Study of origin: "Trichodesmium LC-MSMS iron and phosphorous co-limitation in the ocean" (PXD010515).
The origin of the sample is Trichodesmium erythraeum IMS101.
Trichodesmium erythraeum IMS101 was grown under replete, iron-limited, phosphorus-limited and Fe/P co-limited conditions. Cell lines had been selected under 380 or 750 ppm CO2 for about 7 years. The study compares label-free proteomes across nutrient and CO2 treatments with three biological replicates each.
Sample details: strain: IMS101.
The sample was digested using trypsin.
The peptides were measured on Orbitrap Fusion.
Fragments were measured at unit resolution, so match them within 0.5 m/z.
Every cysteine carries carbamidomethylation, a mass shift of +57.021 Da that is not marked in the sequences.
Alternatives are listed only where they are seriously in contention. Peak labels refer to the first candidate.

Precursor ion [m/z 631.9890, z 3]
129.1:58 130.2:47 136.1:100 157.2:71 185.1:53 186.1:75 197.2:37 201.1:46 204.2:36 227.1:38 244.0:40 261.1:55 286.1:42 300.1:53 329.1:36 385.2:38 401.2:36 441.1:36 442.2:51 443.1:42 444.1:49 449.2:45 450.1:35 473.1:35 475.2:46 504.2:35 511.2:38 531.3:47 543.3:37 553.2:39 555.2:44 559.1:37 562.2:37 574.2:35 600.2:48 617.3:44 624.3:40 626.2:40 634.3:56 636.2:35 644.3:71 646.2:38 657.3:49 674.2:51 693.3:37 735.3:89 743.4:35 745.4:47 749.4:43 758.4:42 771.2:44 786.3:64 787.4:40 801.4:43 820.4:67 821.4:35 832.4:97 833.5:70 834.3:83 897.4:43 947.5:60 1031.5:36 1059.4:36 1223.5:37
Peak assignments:
644.3	y6
745.4	y7 +T
832.4	y8 +S
473.1	y9++ +I
1223.5	y11 +DY
786.3	b8
475.2	b9++ +Y
186.1	a2
136.1	immonium Y
787.4	b8 isotope
Candidates:
#1 NVAETGVDYISTSAPITR | good, 90%
Chemical formula: C81H132N22O30; Explained intensity: 20%; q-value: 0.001; From protein: Probable nicotinate-nucleotide pyrophosphorylase [carboxylating] (Tery_4352, Q10WN0); Species: Trichodesmium erythraeum; Observed mass: 1892.945 Da; Residues whose order the peaks leave open: N1-V7, S13-R18